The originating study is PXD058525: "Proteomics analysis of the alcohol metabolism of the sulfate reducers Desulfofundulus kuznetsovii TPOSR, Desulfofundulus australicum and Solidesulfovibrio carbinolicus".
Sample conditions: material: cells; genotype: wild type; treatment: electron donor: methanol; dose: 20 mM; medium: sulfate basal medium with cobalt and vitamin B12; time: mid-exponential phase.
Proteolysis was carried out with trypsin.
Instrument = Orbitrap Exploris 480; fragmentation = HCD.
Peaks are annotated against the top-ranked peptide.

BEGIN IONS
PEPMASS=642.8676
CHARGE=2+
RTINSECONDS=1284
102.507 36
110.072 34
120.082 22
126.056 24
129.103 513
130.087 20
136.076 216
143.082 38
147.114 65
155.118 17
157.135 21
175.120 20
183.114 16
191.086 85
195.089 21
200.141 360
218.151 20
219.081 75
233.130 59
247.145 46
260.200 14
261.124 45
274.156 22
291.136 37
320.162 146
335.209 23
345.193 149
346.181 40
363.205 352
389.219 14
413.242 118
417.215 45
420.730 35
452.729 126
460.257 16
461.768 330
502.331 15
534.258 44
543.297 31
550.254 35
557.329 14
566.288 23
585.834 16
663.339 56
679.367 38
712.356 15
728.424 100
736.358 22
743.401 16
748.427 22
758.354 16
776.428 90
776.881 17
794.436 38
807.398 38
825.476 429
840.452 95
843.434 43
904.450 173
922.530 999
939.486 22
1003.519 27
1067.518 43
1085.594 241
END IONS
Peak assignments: 129.103 is y1-H2O+, 130.087 is y1-NH3+, 136.076 is immonium Y, 147.114 is y1+, 183.114 is b2-NH3+, 200.141 is b2+, 233.130 is internal YP-CO, 260.200 is y2+, 261.124 is internal YP, 335.209 is a3+, 345.193 is b3-H2O+, 346.181 is b3-NH3+, 363.205 is b3+, 389.219 is internal KYP, 413.242 is y7++, 460.257 is b4+, 461.768 is y8++, 502.331 is y4+, 543.297 is y9++, 550.254 is internal PPPEE, 566.288 is internal PPEEL, 663.339 is internal PPPEEL, 679.367 is internal PPEELI, 728.424 is y6+, 825.476 is y7+, 922.530 is y8+, 1085.594 is y9+
Assignment: AKYPPPEELIK (99%)
Modified residues: none
Monoisotopic mass: 1283.7125 Da
Precursor mass error: +6.3 ppm
Neutral mass: 1283.721 Da
Looks chimeric with: SMYPAM(ox)IEEAK (2+), giving 218.151 is y2+, 219.081 is b2+, 736.358 is y6+, 807.398 is y7+, 904.450 is y8+, 1067.518 is y9+